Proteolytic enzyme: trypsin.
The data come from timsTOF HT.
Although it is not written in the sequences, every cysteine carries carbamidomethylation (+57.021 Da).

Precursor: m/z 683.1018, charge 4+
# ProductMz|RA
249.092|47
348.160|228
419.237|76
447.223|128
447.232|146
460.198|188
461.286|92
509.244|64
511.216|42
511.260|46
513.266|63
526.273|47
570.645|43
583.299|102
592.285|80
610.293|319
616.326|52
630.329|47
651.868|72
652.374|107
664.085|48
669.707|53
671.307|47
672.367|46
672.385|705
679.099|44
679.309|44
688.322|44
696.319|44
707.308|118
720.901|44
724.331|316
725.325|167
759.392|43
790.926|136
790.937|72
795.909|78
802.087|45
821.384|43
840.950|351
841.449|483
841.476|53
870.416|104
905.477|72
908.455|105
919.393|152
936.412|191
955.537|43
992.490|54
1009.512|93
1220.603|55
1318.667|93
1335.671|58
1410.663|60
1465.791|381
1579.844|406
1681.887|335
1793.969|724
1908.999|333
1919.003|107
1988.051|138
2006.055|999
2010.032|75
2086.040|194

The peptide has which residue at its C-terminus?
K = lysine.

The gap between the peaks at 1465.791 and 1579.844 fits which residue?
The observed gap, 114.053, agrees with the residue mass of asparagine (N), 114.043.

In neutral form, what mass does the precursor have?
The expression (m/z − 1.00728) × 4 evaluates to 2728.378 Da.

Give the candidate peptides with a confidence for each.
TM[Oxidation]VVYNPDITNYIVRFDPNWKK, 99%

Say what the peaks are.
* 461.286 = y3
* 672.385 = y5
* 651.868 = y10^2
* 1465.791 = y11
* 1579.844 = y12
* 840.950 = y13^2
* 1793.969 = y14
* 1908.999 = y15
* 2006.055 = y16
* 249.092 = b2
* 348.160 = b3
* 447.223 = b4
* 610.293 = b5
* 724.331 = b6
* 821.384 = b7
* 936.412 = b8
* 1988.051 = y16-18
* 592.285 = b5-18
* 707.308 = b6-17
* 919.393 = b8-17
* 509.244 = int(M[Oxidation]VVY)
* 652.374 = y10^2 iso1
* 841.449 = y13^2 iso1